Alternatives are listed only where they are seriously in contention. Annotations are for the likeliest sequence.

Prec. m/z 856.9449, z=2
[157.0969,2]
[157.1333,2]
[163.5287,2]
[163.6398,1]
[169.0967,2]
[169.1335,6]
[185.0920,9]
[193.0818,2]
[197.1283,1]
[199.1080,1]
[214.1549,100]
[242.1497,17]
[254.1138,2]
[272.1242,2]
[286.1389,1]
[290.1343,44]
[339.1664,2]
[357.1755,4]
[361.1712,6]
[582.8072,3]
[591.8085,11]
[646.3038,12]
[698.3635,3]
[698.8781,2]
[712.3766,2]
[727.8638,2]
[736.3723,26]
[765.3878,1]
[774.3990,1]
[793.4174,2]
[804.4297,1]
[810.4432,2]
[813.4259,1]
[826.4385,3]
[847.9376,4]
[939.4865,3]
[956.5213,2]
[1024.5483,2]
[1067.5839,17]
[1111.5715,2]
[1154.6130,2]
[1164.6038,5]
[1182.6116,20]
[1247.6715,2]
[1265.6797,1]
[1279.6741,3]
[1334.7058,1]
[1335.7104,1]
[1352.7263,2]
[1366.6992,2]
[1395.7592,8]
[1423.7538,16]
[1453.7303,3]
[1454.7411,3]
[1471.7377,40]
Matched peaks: y_2 +SS at 193.0818; y_3 +P at 290.1343; y_4 +A at 361.1712; y_7 +PTS at 646.3038; y_8 +K at 774.3990; y_14 at 1471.7377; y_14 2+ at 736.3723; b_2 +(+57.02)-AI at 242.1497; b_7 at 810.4432; b_8 +E at 939.4865; b_9 +K at 1067.5839; b_11 +PT at 1265.6797; b_12 +S at 1352.7263; b_13 +A at 1423.7538; b_13 2+ at 712.3766; b_15 2+ +PS at 804.4297; y_3-H2O at 272.1242; y_14-H2O at 1453.7303; y_14-NH3 2+ at 727.8638; b_7-NH3 at 793.4174; b_11-H2O at 1247.6715; b_12-H2O at 1334.7058; a_2 at 214.1549; a_13 at 1395.7592; precursor-H2O 2+ at 847.9376; int PS-CO at 157.0969; int AP at 169.0967; int PV-CO at 169.1335; int PS at 185.0920; int PV at 197.1283; int PT at 199.1080; int PTS at 286.1389; int PTSA at 357.1755; b_12-H2O isotope at 1335.7104; y_14-H2O isotope at 1454.7411
Top hit: (+57.02)-AIPVSREEKPTSAPSS
P(correct): 60%
Alternatives: none
Neutral mass: 1711.875 Da

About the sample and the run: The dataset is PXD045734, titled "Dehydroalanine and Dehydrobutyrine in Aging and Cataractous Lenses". The specimen is from Homo sapiens. Lens regions homogenized and split into water-soluble, urea-soluble and urea-insoluble fractions; reduced, alkylated, trypsin-digested, STAGE-tip cleaned; nanoLC C18 90-min gradient, Q Exactive Plus, data-dependent HCD MS/MS. Recorded for this sample: material: lens fiber cells; extract: urea-insoluble fraction; lens region: cortex. The peptides result from digestion with trypsin. How were the ions fragmented? By HCD.